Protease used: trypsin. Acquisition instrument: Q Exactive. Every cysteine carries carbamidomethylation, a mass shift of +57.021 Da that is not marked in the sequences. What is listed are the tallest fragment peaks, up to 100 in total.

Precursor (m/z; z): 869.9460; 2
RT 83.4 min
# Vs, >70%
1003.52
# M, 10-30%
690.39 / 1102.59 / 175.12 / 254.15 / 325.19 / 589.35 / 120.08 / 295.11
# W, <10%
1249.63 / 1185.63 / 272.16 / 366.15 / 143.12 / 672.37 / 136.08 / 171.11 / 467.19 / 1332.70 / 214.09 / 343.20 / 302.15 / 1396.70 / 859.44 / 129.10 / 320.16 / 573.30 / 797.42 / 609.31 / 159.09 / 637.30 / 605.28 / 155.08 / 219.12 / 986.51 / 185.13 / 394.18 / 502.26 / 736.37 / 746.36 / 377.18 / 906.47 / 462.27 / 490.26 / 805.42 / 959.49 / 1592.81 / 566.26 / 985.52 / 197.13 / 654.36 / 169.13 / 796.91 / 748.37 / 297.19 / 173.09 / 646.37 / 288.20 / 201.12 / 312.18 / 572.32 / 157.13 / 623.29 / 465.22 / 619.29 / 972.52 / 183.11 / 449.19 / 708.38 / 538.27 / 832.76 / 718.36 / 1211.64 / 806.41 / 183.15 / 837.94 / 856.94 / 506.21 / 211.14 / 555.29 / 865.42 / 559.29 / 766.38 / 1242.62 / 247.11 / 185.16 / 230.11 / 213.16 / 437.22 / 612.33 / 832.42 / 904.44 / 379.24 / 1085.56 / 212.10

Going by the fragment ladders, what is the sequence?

Precursor at m/z 869.9460 and 2+, hence neutral mass 1737.877 Da.

y series, read from the C-terminus, starting from water plus a proton (19.018):
y1 175.12: +156.10 = R
y2 288.20: +113.08 = L/I
y ion 589.35: +301.15 = a gap (residues unknown)
y ion 690.39: +101.04 = T
y ion 805.42: +115.03 = D
y ion 906.47: +101.05 = T
y ion 1003.52: +97.05 = P
y ion 1102.59: +99.07 = V
y ion 1249.63: +147.04 = M(+15.99)
y ion 1396.70: +147.07 = F
Remainder from the last y ion to MH+: 342.18 = a gap that fits R + W (order open)

b series (read from the N-terminus; start 1.007, a proton):
b2 171.11: +170.10 = a gap that fits A + V, or G + L/I (order open)
b3 272.16: +101.05 = T
b4 343.20: +71.04 = A
b5 490.26: +147.06 = F
b6 637.30: +147.04 = M(+15.99)
b7 736.37: +99.07 = V

Result: {170.10}TAFM(ox)VPTDT{301.15}LR, incomplete where a mass is shown. L = Leu or Ile.

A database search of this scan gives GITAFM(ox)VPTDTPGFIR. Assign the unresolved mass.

- GI: calculated 170.106, observed 170.10
- PGF: calculated 301.143, observed 301.15
The whole peptide comes to 1737.876 Da, against 1737.877 measured.

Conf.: confident, 99%
Fragment ions: y1 175.12; y2 288.20; y5 589.35; y6 690.39; y7 805.42; y8 906.47; y9 1003.52; y9^2+ 502.26; y10 1102.59; y11 1249.63; y12 1396.70; b2 171.11; b3 272.16; b4 343.20; b5 490.26; b6 637.30; b7 736.37; y5-17 572.32; y10-17 1085.56; y11-64 1185.63; y12-64 1332.70; y15-18^2+ 832.42; b3-18 254.15; b4-18 325.19; b6-64 573.30; b6-18 619.29; b7-64 672.37; b7-18 718.36; a2 143.12; a5 462.27; a6 609.31; a7 708.38; precursor-64^2+ 837.94; internal PG 155.08; internal VP-28 169.13; internal TA 173.09; internal VP 197.13; internal M(ox)V-28 219.12; internal M(ox)V 247.11; internal FM(ox) 295.11; internal PGF 302.15; internal TAF 320.16; internal AFM(ox) 366.15; internal FM(ox)V 394.18; internal AFM(ox)V 465.22; internal TAFM(ox) 467.19; immonium F 120.08